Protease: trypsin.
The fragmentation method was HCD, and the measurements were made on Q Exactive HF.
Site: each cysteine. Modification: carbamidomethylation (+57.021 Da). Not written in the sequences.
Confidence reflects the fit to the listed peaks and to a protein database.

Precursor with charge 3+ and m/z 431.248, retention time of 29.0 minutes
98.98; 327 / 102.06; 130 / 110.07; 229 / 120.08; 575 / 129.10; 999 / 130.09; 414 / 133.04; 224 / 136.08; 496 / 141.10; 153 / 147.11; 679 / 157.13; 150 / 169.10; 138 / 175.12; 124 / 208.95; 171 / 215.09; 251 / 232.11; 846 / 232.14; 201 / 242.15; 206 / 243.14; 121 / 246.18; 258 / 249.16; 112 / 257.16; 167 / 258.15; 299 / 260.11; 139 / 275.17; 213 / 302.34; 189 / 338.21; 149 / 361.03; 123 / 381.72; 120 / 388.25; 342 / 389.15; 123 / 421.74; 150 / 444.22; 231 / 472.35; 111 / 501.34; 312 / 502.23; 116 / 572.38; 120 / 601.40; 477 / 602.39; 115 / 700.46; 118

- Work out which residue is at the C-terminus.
  Lysine (K)

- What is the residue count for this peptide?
  11 residues long.

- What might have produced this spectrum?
    YKELDAALIQK (99%)

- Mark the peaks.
  129.10 = y1-H2O, 147.11 = y1, 136.08 = Imm-Y, 130.09 = y1-NH3, 388.25 = y3, 501.34 = y4, 258.15 = y2-NH3, 275.17 = y2, 257.16 = y2-H2O, 102.06 = Imm-E, 572.38 = y5

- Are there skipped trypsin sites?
  Uncut after K2; total 1.

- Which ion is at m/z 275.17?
  The ion y2 accounts for m/z 275.17: the last 2 residues (QK), charge 1+.

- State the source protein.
  Sjogrens syndrome nuclear autoantigen 1-like protein (QR46_3125, A0A132NS29), residues 58 to 68.